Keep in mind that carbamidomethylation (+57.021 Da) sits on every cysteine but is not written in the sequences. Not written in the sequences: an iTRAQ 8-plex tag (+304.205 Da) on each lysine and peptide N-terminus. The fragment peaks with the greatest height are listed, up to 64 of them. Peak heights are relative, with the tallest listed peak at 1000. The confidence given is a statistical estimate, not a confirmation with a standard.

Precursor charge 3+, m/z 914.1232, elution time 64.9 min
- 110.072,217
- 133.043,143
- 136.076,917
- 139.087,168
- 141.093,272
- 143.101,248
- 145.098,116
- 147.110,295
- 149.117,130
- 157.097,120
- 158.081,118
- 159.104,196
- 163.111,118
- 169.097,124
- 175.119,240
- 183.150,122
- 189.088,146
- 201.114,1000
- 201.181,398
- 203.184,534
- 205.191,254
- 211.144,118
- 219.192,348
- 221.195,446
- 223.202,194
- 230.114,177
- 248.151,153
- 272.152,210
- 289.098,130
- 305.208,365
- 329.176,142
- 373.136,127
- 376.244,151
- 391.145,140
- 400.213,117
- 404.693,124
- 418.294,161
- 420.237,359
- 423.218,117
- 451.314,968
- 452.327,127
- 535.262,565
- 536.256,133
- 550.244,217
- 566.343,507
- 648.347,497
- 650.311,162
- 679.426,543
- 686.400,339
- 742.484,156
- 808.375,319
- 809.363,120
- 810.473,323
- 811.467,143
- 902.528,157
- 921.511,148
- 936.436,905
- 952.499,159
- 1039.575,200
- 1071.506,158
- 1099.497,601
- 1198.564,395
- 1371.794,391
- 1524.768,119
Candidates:
1) DDLCQYVTSSDLTQMLDK (0.99)
Mods: only the fixed ones
Explained intensity: 44%
Protein: Histamine N-methyltransferase (HNMT, A0A4X1SZX3)
Protein positions: 193-210
Taxon: Sus scrofa
Observed mass: 2739.348 Da
Residues whose order the peaks leave open: T8-L12, T13-Q14
Fragment matches:
- y1, 451.31
- y2, 566.34
- y3, 679.43
- y4, 810.47
- y6, 1039.58
- b1, 420.24
- b2, 535.26
- b3, 648.35
- b4, 808.38
- b5, 936.44
- b6, 1099.50
- b7, 1198.56
- y11-H2O, 1524.77
- a6, 1071.51
- TQ internal, 230.11
- TSSD internal, 391.15
- immonium C(cam), 133.04
- immonium Y, 136.08

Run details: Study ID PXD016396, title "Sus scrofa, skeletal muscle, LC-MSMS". The sample was prepared from Sus scrofa domesticus. The protease here was trypsin. Instrument: Orbitrap Fusion, HCD.